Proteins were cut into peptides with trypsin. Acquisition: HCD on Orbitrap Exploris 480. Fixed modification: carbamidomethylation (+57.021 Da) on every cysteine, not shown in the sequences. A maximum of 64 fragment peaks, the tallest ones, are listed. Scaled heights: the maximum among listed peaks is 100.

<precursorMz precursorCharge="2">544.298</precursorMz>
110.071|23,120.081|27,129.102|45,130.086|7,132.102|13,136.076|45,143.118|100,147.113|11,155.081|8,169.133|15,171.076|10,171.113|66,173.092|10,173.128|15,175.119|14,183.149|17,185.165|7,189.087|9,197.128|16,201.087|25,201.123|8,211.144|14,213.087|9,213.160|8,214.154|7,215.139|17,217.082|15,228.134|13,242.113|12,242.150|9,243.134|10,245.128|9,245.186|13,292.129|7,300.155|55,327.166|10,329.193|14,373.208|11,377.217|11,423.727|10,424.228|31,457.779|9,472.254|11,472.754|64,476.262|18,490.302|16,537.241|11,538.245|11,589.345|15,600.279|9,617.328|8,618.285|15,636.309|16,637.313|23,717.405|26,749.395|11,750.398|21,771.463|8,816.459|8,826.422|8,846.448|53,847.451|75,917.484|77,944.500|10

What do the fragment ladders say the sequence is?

Neutral precursor mass: 1086.581 Da, from m/z 544.298 at charge 2+.

y series, reading in from the C-terminus, initial value water plus a proton (19.018):
y1 175.119: +156.101 = R
y3 329.193: +154.074 = a gap consistent with G + P
y4 476.262: +147.069 = F
y5 589.345: +113.083 = L/I
y6 717.405: +128.060 = Q
y7 846.448: +129.043 = E
y8 917.484: +71.036 = A
Final y -> MH+: 170.10 = a gap consistent with A + V, or G + L/I

Stepping through the b ions from the N-terminus, beginning from a proton (1.007):
b2 171.113: +170.106 = a gap consistent with A + V, or G + L/I
b3 242.150: +71.037 = A

Reading, N- to C-terminus: (170.106 Da)AEQLF(154.074 Da)R (unresolved stretches are given as masses). Read L as L or I.

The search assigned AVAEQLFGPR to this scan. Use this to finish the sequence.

- AV: calculated 170.106, observed 170.106
- GP: calculated 154.074, observed 154.074
The peptide's calculated mass is 1086.582 Da.

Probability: 99%
Identified fragments: 175.119 [y1] | 329.193 [y3] | 476.262 [y4] | 589.345 [y5] | 717.405 [y6] | 846.448 [y7] | 423.727 [y7^2] | 917.484 [y8] | 171.113 [b2] | 242.150 [b3] | 143.118 [a2] | 214.154 [a3] | 300.155 [internal VAE] | 120.081 [imm F]